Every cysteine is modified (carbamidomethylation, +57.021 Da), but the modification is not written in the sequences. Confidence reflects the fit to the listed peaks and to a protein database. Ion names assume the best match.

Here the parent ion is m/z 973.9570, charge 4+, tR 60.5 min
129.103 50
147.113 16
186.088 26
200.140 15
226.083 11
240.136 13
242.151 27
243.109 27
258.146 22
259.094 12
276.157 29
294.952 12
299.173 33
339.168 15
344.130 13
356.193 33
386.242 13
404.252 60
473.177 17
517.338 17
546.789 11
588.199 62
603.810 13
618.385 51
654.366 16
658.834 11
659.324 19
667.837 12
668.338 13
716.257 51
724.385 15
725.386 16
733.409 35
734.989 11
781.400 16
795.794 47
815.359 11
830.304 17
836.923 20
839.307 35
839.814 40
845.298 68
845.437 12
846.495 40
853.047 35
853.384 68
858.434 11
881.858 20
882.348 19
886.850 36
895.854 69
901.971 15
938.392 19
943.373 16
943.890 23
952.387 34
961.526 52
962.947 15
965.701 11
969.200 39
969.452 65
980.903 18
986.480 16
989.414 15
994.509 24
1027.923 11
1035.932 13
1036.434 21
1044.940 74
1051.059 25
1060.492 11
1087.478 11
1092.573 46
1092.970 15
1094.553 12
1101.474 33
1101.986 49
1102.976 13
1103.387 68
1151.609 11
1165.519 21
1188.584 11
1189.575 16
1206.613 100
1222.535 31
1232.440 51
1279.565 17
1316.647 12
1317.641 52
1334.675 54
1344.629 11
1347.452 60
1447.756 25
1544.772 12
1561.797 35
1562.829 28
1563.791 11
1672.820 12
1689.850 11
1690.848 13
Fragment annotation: 147.113 y1 +K, 276.157 y2 +E, 404.252 y3 +K, 517.338 y4 +I, 618.385 y5 +T, 733.409 y6 +D, 846.495 y7 +L, 961.526 y8 +D, 1092.573 y9 +M, 546.789 y9++, 1206.613 y10 +N, 603.810 y10++, 1334.675 y11 +Q, 667.837 y11++, 1447.756 y12 +L, 724.385 y12++, 1561.797 y13 +N, 781.400 y13++, 1689.850 y14 +Q, 845.437 y14++, 901.971 y15++ +I, 994.509 y17++ +GQ, 1051.059 y18++ +L, 129.103 y1-H2O, 258.146 y2-H2O, 386.242 y3-H2O, 1188.584 y10-H2O, 1189.575 y10-NH3, 1316.647 y11-H2O, 1317.641 y11-NH3, 658.834 y11-H2O++, 659.324 y11-NH3++, 1544.772 y13-NH3, 1672.820 y14-NH3, 836.923 y14-NH3++, 830.304 b7-NH3, 969.452 p-H2O++++, 299.173 int LGQ, 356.193 int IQN, 668.338 y11++ iso1, 1690.848 y14 iso1
Best match: MVDEDQEEEEDKDSILGQIQNLQNMDLDTIKEK - 99%
Modified residues: none | Molecular formula: C160H262N42O66S2 | Calculated mass: 3891.7878 Da | Bond coverage: 17 of 32 | Protein's organism: Homo sapiens | Measured neutral mass: 3891.799 Da

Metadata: The sample is from Homo sapiens. Digested with trypsin. Fragmentation: HCD.